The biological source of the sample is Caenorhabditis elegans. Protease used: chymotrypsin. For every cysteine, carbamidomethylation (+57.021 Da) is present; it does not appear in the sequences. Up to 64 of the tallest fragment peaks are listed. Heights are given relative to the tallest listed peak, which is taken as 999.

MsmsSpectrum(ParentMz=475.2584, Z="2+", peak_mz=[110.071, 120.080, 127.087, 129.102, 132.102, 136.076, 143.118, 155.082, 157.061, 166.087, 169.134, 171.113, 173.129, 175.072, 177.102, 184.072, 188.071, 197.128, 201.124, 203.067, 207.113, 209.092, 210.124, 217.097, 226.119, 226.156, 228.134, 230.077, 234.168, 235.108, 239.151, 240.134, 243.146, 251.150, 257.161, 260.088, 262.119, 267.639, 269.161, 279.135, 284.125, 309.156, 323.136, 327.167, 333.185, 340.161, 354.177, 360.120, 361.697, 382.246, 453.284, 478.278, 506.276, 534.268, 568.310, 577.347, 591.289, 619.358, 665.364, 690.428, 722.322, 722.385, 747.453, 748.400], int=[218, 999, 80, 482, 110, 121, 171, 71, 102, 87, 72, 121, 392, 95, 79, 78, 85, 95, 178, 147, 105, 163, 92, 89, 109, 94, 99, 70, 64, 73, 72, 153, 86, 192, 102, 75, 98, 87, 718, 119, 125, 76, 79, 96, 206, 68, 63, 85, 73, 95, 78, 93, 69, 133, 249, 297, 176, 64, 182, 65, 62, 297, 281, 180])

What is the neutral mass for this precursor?
948.502 Da, calculated as (m/z − 1.00728) × 2.

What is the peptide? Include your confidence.
#1 GGLGPDALHL, probability 99%

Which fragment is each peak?
y1 +L 132.102; y2 +H 269.161; y3 +L 382.246; y4 +A 453.284; y5 +D 568.310; y6 +P 665.364; y6²⁺ 333.185; y7 +G 722.385; y7²⁺ 361.697; b3 +GGL 228.134; y2-H2O 251.150; b3-H2O 210.124; internal PDA 284.125; internal PDALH 534.268; imm H 110.071

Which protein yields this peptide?
Probable 4-aminobutyrate aminotransferase, mitochondrial (gta-1, Q21217), residues 169 to 178.